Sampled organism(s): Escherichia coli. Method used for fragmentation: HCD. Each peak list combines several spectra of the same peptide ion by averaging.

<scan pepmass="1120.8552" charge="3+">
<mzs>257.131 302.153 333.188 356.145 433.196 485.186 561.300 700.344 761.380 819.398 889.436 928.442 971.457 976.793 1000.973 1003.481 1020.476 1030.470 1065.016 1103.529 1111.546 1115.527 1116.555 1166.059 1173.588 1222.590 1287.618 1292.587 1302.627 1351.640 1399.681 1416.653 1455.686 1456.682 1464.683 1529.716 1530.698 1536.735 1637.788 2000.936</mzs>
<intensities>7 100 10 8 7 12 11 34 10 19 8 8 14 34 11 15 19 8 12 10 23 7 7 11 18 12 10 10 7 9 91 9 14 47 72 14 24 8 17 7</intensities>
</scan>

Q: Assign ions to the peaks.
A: 333.19 y3 +SAR, 561.30 y5 +VE, 761.38 y7 +AE, 889.44 y8 +Q, 1003.48 y9 +N, 1116.56 y10 +L, 1173.59 y11 +G, 1302.63 y12 +E, 1399.68 y13 +P, 700.34 y13^2, 1536.74 y14 +H, 1637.79 y15 +T, 819.40 y15^2, 2000.94 y18 +TFD, 1000.97 y18^2, 1065.02 y19^2 +K, 1166.06 y20^2 +W[Oxidation], 1222.59 y21^2 +L, 1351.64 y23^2 +EE, 1464.68 y25^2 +PE, 1020.48 y26^3 +M, 302.15 b3 +MAV, 433.20 b4 +M, 1455.69 y25-H2O^2, 356.15 internal PEE, 485.19 internal PEEE

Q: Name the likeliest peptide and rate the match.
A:
- MAVMPEEELW[Oxidation]KTFDTHPEGLNQAEVESAR: 0.99